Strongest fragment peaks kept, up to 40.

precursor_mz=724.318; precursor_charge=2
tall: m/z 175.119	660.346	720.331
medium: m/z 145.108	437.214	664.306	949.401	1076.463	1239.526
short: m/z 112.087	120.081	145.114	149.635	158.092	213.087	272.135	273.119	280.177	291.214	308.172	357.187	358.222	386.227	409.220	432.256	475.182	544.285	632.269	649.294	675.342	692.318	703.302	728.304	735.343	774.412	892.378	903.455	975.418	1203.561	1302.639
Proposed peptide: [iTRAQ4plex]-YTM[Oxidation]GDAPDFDR
Confidence: high, 99%
Other contenders: none close
Elemental formula: C59[13C]3H90N15[15N]O22S | Calculated mass: 1446.6207 Da | Matched intensity: 59% | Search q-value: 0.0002 | Observed mass: 1446.621 Da | Order taken from the database: G4-D5, P7-D8, F9-D10
Fragment ions: 112.087 [imm R-NH3] | 120.081 [imm F] | 145.108 [intact tag] | 158.092 [y(1)-NH3] | 175.119 [y(1)] | 213.087 [PD internal] | 272.135 [y(2)-H2O] | 273.119 [y(2)-NH3] | 280.177 [a(1)] | 308.172 [b(1)] | 409.220 [b(2)] | 437.214 [y(3)] | 475.182 [PDFD internal] | 632.269 [y(5)-NH3] | 649.294 [y(5)] | 664.306 [b(5)-CH4SO] | 692.318 [prec-CH4SO²⁺] | 703.302 [y(6)-NH3] | 720.331 [y(6)] | 728.304 [b(5)] | 735.343 [b(6)-CH4SO] | 892.378 [y(8)] | 975.418 [y(9)-CH4SO] | 1076.463 [y(10)-CH4SO]

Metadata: The sample material stems from Mus musculus. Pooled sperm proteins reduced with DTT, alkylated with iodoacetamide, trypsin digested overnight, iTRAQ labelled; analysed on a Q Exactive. Sample conditions: material: sperm; itraq mix: Cmtm4 knockout and wild type. Proteins were digested with trypsin. These spectra were measured on Q Exactive.